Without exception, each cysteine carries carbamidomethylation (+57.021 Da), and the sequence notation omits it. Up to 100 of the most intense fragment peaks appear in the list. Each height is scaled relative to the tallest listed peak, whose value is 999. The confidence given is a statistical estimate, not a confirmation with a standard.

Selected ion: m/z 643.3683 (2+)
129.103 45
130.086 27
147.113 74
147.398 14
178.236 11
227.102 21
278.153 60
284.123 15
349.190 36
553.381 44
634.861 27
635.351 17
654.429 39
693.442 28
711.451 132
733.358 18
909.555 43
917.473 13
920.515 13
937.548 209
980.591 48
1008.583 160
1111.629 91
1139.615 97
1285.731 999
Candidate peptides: {"RIVALTGPEAMK": "99%"}
Elemental formula: C56H100N16O16S; Theoretical neutral mass: 1284.7224 Da; Explained intensity: 98%; Cleavages seen: 7 of 11; Source protein: Alanine--tRNA ligase (LOC113501557, A0A7E5WDQ2); Position in protein: 751-762; Protein's organism: Trichoplusia ni; Neutral mass: 1284.722 Da
What each peak is: 129.10 [y1-H2O], 130.09 [y1-NH3], 147.11 [y1], 227.10 [internal-PE], 278.15 [y2], 284.12 [internal-GPE], 349.19 [y3], 553.38 [b5], 634.86 [precursor-NH3 2+], 654.43 [b6], 693.44 [b7-H2O], 711.45 [b7], 733.36 [y7], 909.56 [a9], 917.47 [y9], 920.52 [b9-NH3], 937.55 [b9], 980.59 [a10], 1008.58 [b10], 1111.63 [a11], 1139.62 [b11], 1285.73 [precursor]

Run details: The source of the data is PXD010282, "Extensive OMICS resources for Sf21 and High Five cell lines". Organisms in this study: Spodoptera frugiperda and Trichoplusia ni. Conditions of this sample: strain: High Five; material: cells; extract: tryptic peptides, high pH reversed-phase prefractionated; method: MaxQuant Andromeda peak list, HCD FTMS. The peptides result from digestion with trypsin. Fragment m/z values are singly charged equivalents where a charge could be assigned, and as recorded otherwise.